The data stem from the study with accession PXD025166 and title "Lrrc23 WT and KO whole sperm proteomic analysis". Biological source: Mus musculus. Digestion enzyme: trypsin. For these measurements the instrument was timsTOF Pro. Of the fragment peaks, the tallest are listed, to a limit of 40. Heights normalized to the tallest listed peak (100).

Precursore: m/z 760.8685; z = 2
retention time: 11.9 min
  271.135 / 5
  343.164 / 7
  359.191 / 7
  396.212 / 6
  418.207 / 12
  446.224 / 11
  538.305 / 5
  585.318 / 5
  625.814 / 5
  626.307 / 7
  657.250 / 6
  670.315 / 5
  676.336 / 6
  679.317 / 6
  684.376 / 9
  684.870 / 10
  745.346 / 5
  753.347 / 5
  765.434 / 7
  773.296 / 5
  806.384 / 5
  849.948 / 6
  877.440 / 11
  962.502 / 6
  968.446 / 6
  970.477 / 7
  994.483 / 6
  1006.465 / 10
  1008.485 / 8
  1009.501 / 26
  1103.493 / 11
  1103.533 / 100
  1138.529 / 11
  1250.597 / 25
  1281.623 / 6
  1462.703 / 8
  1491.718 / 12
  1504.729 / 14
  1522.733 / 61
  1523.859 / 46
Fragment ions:
359.191	y3
446.224	y4
877.440	y8
1006.465	y9
1103.533	y10
1250.597	y11
625.814	y11^2
271.135	b2
418.207	b3
Peptide: (cam)-VNFPENGFLSPDK [moderate, 65%]; else something else [very low, 35%]
Precursor neutral mass: 1519.722 Da